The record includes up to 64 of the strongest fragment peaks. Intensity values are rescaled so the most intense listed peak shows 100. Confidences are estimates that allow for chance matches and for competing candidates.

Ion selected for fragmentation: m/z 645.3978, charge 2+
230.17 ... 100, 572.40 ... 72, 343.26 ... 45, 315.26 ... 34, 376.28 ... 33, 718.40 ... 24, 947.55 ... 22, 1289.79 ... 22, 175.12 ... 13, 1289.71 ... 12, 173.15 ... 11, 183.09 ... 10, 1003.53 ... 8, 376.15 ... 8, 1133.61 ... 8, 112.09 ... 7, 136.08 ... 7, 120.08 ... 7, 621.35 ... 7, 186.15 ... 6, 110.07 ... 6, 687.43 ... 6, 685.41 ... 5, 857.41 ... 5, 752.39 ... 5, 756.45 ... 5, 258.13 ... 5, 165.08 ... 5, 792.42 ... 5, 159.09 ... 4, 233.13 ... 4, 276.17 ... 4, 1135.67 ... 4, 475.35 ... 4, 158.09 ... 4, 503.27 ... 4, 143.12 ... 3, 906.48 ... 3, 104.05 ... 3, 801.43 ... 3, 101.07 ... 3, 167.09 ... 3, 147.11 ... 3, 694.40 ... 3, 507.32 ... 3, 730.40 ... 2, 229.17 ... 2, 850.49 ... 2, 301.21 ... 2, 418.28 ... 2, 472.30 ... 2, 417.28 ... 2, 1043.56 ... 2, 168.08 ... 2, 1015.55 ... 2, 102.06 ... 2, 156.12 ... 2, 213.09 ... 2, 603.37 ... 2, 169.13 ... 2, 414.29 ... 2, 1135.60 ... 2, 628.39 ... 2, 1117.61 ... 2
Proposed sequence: (+229.16)-LPYDPVK(+229.16)
Chance of being right: 0.99
Runners-up: none
Elemental formula: C56[13C]8H102N10[15N]2O15
Calculated monoisotopic mass: 1288.7797 Da
Bonds covered: 6 of 6
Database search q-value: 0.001
Observed mass: 1288.781 Da
What each peak is: 230.17 (cleaved tag); 572.40 (y3); 343.26 (b1); 315.26 (a1); 376.28 (y1); 718.40 (b4); 947.55 (y6); 1289.79 (precursor); 376.15 (int. PYD); 136.08 (imm Y); 687.43 (y4); 475.35 (y2); 850.49 (y5); 213.09 (int. DP); 603.37 (b3)

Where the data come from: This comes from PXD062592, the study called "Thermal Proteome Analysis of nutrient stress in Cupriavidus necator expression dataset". Taxon: Cupriavidus necator H16. Conditions of this sample: strain: H16; material: cells. Protease used: trypsin. The mass spectrometer used for acquisition was Q Exactive. Multiply charged fragments may be listed at their singly charged m/z, since the data were charge-deconvoluted.